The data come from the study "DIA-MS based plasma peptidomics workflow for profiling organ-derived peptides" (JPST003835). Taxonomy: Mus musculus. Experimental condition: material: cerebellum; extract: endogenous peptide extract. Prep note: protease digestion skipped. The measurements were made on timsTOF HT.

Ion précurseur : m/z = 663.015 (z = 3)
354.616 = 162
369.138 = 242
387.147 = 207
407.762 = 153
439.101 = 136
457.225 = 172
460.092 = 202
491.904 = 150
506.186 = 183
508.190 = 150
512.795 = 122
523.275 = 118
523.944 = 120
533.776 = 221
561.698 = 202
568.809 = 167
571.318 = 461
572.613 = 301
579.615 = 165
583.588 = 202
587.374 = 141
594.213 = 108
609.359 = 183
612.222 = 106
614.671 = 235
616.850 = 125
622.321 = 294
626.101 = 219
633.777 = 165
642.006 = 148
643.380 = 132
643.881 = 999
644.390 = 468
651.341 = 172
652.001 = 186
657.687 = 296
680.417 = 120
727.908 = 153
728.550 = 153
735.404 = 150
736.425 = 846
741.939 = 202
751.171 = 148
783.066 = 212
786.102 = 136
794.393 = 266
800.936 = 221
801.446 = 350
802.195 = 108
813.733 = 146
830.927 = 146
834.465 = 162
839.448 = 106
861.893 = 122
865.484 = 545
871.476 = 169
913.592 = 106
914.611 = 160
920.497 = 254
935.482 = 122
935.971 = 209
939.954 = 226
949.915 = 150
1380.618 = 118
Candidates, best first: {"EEQENAPEFVKVKGNLR": "90%"}
Chemical formula: C86H139N25O29; Explained intensity: 24%; Source protein: Protein FAM107B (Fam107b, Q3TGF2); Position in protein: 103-119; Organism: Mus musculus; Precursor neutral mass: 1986.023 Da
Explained peaks: 369.138 b3-18; 387.147 b3; 407.762 y7^2; 612.222 b5-18; 643.881 y11^2; 727.908 y13-17^2; 736.425 y13^2; 800.936 y14^2; 913.592 y8; 920.497 y16-18^2